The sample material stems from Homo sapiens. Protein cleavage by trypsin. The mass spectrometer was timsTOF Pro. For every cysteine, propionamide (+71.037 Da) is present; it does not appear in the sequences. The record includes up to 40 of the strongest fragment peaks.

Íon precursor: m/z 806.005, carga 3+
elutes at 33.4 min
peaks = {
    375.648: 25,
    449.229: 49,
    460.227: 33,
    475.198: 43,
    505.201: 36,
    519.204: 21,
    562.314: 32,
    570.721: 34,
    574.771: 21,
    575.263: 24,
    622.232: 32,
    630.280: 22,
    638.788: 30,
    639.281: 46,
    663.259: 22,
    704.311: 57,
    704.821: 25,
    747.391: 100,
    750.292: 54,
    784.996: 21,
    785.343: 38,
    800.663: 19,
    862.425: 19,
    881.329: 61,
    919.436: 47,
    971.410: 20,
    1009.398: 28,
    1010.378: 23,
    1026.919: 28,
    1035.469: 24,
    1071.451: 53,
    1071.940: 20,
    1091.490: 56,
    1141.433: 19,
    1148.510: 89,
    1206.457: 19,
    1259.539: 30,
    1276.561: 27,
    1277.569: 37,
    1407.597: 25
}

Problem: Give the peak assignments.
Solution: 449.23 [y4] | 562.31 [y5 +L] | 747.39 [y8 +GGA] | 862.43 [y9 +D] | 919.44 [y10 +G] | 460.23 [y10 2+] | 1091.49 [y12 +GD] | 1148.51 [y13 +G] | 1276.56 [y14 +Q] | 638.79 [y14 2+] | 1407.60 [y15 +M] | 704.31 [y15 2+] | 971.41 [y19 2+] | 475.20 [b4] | 622.23 [b5 +M[Oxidation]] | 750.29 [b6 +Q] | 881.33 [b7 +M] | 1009.40 [b8 +Q] | 1259.54 [y14-NH3] | 630.28 [y14-NH3 2+] | 1026.92 [y20-NH3 2+] | 1141.43 [b22-NH3 2+] | 519.20 [int. QMQM] | 1277.57 [y14 isotope]

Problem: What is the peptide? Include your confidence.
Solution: M[Oxidation]QAQM[Oxidation]QMQMQGGDGDGGALGHHV (98%)

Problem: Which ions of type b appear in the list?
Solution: b4, b5, b6, b7 and b8.